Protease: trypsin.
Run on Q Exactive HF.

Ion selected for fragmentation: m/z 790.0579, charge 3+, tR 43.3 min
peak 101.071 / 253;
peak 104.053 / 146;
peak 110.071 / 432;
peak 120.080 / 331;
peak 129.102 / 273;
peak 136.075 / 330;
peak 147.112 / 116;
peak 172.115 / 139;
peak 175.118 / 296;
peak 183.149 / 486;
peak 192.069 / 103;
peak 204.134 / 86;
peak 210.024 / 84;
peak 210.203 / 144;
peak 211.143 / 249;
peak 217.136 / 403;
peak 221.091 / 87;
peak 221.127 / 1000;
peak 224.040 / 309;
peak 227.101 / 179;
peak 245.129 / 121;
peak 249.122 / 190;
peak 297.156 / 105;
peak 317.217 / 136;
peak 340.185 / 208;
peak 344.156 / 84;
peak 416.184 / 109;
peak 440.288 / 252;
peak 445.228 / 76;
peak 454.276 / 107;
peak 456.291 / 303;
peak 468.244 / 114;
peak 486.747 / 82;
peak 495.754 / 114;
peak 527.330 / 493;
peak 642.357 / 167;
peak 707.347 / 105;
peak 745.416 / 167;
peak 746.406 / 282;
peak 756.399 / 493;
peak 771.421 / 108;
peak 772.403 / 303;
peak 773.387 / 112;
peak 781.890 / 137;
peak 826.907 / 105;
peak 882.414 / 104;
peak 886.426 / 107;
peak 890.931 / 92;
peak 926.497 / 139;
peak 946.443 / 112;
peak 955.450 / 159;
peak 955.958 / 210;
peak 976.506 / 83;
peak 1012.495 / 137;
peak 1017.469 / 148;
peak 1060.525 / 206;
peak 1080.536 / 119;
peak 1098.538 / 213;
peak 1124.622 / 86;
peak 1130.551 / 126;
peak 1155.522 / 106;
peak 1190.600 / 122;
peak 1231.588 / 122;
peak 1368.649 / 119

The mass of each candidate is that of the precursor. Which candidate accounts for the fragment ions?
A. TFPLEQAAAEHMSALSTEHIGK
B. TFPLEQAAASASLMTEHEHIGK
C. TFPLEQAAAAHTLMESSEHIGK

C = TFPLEQAAAAHTLMESSEHIGK. Matched b and y ions by option: 9 for A, 9 for B and 14 for C.

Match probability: 0.99
Annotated peaks: 221.127 -> a2, 110.071 -> immonium H, 120.080 -> immonium F, 129.102 -> y1-H2O, 101.071 -> immonium Q, 955.958 -> y18++ 13C, 340.185 -> internal-PLE, 1060.525 -> y20++, 249.122 -> b2, 955.450 -> y18++, 1017.469 -> y9, 104.053 -> immonium M, 317.217 -> y3, 1130.551 -> y10, 1231.588 -> y11, 1368.649 -> y12, 147.112 -> y1, 468.244 -> internal-PLEQ, 946.443 -> y18-H2O++, 454.276 -> y4, 886.426 -> y8, 826.907 -> y16++, 707.347 -> y20+++, 882.414 -> y17-NH3++, 890.931 -> y17++, 204.134 -> y2